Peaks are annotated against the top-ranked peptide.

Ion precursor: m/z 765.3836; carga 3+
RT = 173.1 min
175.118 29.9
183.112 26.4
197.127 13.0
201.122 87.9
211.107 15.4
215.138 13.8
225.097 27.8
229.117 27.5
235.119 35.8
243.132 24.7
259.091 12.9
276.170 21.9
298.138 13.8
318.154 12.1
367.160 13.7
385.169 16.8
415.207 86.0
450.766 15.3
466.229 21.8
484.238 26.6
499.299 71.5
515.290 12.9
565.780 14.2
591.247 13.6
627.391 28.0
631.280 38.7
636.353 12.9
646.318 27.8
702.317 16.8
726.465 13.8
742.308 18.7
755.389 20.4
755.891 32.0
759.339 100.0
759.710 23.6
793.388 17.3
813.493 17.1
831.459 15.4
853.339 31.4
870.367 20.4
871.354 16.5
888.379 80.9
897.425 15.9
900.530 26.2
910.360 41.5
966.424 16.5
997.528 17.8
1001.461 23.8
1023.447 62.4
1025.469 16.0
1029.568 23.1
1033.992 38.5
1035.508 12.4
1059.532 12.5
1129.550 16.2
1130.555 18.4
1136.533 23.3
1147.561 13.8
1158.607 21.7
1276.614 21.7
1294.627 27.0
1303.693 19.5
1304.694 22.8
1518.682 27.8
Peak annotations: 175.118 is y1, 450.766 is y8++, 499.299 is y4, 515.290 is y9++, 591.247 is b4, 627.391 is y5, 636.353 is y11++, 726.465 is y6, 759.710 is precursor-NH3+++, 813.493 is y7, 853.339 is b6, 900.530 is y8, 910.360 is b7, 1023.447 is b8, 1029.568 is y9, 1136.533 is b9, 1158.607 is y10
Matches:
- [Carbamidomethyl]-RFDDFDGLLEESSVKPVQR	30%
- RFDD[Carbamidomethyl]FDGLLEESSVKPVQR	20%
- RFD[Carbamidomethyl]DFDGLLEESSVKPVQR	15%
- anything else	35%

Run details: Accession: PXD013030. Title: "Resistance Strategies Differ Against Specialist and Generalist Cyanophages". Sample conditions: organism: Synechococcus; treatment: cyanophage infection. Peptides were produced with trypsin as the protease. MS/MS on Q Exactive, fragmentation by HCD.